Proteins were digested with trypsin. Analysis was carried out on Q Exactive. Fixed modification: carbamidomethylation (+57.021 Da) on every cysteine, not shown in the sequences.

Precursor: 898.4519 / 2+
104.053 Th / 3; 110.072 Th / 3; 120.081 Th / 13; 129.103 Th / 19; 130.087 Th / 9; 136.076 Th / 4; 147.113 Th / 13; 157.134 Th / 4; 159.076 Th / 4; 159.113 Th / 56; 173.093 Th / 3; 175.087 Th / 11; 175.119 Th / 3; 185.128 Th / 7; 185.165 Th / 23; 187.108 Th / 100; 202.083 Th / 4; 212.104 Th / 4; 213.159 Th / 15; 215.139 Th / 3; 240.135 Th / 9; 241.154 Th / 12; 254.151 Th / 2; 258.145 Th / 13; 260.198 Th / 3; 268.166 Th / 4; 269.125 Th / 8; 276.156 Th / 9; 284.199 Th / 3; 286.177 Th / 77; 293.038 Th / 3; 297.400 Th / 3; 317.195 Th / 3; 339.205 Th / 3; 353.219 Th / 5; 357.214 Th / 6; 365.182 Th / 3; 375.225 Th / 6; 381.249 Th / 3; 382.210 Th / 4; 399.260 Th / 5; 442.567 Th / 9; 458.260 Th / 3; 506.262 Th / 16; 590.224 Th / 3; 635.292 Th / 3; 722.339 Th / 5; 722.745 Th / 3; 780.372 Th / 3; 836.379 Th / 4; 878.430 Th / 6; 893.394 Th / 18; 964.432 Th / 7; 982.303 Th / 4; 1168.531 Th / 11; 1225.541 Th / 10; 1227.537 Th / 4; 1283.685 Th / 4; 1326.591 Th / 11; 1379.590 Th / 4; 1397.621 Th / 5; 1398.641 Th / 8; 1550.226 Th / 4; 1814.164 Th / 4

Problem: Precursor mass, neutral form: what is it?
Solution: Neutral mass: 1794.889 Da; formula: (m/z − 1.00728) × 2.

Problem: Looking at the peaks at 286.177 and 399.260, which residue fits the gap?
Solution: The spacing of 113.083 matches leucine or isoleucine (L/I), whose residue mass is 113.084.

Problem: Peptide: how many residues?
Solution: Number of residues: 18.

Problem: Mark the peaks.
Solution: 104.05 = immonium M, 120.08 = immonium F, 129.10 = y1-H2O, 130.09 = y1-NH3, 147.11 = y1, 157.13 = internal IA-CO, 159.08 = internal TG, 159.11 = a2, 173.09 = internal AT, 185.13 = internal IA, 185.17 = internal VI-CO, 187.11 = b2, 202.08 = internal NS, 213.16 = internal VI, 258.15 = y2-H2O, 268.17 = b3-H2O, 276.16 = y2, 284.20 = internal VIA, 286.18 = b3, 357.21 = y3-H2O, 375.23 = y3, 381.25 = b4-H2O, 399.26 = b4, 506.26 = y4, 722.34 = y6, 836.38 = y7, 893.39 = y8, 964.43 = y9, 1168.53 = y11, 1225.54 = y12, 1326.59 = y13, 1397.62 = y14

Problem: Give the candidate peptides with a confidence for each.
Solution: SVVIATGGFAGNSEMVEK, 99%

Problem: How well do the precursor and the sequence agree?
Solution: The calculated value is m/z 898.4484, and the resulting error is +3.9 ppm.

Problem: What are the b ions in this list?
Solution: b2, b3 and b4.

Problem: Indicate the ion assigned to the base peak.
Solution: The peak at m/z 187.108 belongs to b2, i.e. the first 2 residues (SV), charge 1+.